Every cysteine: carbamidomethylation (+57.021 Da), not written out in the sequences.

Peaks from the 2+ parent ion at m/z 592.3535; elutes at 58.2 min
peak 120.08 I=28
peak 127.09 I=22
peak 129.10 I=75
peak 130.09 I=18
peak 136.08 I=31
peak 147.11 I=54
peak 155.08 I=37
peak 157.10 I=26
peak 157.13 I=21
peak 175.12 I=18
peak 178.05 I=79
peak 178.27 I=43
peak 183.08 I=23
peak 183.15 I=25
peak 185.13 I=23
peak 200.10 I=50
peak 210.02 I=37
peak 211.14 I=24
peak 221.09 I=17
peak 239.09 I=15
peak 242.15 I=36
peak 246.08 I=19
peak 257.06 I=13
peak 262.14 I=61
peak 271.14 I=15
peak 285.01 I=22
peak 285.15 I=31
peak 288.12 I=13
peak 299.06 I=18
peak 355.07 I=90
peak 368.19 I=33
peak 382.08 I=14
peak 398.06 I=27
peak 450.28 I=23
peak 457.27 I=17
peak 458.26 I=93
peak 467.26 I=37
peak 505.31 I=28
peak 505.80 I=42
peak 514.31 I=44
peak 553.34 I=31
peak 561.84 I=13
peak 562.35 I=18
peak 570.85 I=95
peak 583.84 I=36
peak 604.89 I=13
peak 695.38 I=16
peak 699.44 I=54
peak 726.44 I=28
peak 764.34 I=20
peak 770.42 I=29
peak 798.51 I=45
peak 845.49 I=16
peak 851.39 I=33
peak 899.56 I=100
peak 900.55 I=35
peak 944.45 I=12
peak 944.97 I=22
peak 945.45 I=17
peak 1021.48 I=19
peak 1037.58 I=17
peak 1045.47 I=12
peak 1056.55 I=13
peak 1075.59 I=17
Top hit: [+43.0058]-LQTVKLPVDK
Certainty: highly likely
Also possible: none close
Formula: C53H94N14O16; Theoretical neutral mass: 1182.6972 Da; Order not shown by the fragments: K5-L6, P7-V8
Assigned peaks: {"147.11": "y1+", "262.14": "y2+", "458.26": "y4+", "699.44": "y6+", "798.51": "y7+", "899.56": "y8+", "450.28": "y8++", "514.31": "y9++", "157.10": "b1+", "285.15": "b2+", "726.44": "b6+", "130.09": "y1-NH3+", "553.34": "y5-H2O+", "505.31": "y9-H2O++", "505.80": "y9-NH3++", "368.19": "b3-H2O+", "467.26": "b4-H2O+", "129.10": "a1+", "583.84": "precursor-NH3++", "183.15": "LP-CO internal", "211.14": "LP internal"}

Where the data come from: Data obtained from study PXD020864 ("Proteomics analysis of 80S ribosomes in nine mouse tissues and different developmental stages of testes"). The specimen is from Mus musculus. Conditions of this sample: material: liver; time: adult; extract: 80S ribosome (monosome) proteins. The enzyme used for digestion was trypsin. Mass spectrometer Orbitrap Fusion Lumos, fragmentation HCD.